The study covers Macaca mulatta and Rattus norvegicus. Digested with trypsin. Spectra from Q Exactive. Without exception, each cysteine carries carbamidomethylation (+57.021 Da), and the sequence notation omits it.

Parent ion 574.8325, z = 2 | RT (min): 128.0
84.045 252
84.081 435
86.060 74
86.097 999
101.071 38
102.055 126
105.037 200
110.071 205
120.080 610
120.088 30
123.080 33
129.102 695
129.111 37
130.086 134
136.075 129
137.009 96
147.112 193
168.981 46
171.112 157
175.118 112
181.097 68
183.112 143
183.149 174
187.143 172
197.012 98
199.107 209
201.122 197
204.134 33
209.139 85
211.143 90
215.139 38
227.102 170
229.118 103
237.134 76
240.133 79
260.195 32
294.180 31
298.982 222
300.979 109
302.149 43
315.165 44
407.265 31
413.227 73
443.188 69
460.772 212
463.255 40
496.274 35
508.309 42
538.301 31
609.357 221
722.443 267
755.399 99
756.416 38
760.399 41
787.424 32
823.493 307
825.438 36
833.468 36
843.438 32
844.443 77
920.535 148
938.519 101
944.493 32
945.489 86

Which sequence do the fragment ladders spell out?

Neutral mass 1147.650 Da (precursor m/z 574.8325, 2+).

y-ion series, C-terminus onward, starting at 19.018 (water plus a proton):
y1 147.112: +128.094 = K
y2 260.195: +113.083 = L/I
y3 407.265: +147.070 = F
y4 508.309: +101.044 = T
y5 609.357: +101.048 = T
y6 722.443: +113.086 = L/I
y7 823.493: +101.050 = T
y8 920.535: +97.042 = P
Final y -> MH+: 228.12 = a gap, perhaps D + L/I, or E + V

Sequence with mass gaps: [228.12 Da]PTLTTFLK. Mass does not tell L from I, so L stands for either.

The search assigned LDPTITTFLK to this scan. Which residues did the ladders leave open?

LD accounts for the 228.12 gap (calc. 228.111).
Peptide mass: 1147.649 Da (calculated).

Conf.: 0.99
Identified fragments: immonium L/I 86.097; y1-H2O 129.102; immonium F 120.080; immonium K-NH3 84.081; y7 823.493; y6 722.443; y5 609.357; y8(2+) 460.772; a2 201.122; y1 147.112; y8 920.535; y1-NH3 130.086; b2 229.118; y4 508.309; int ITTF 463.255; y2 260.195; y3 407.265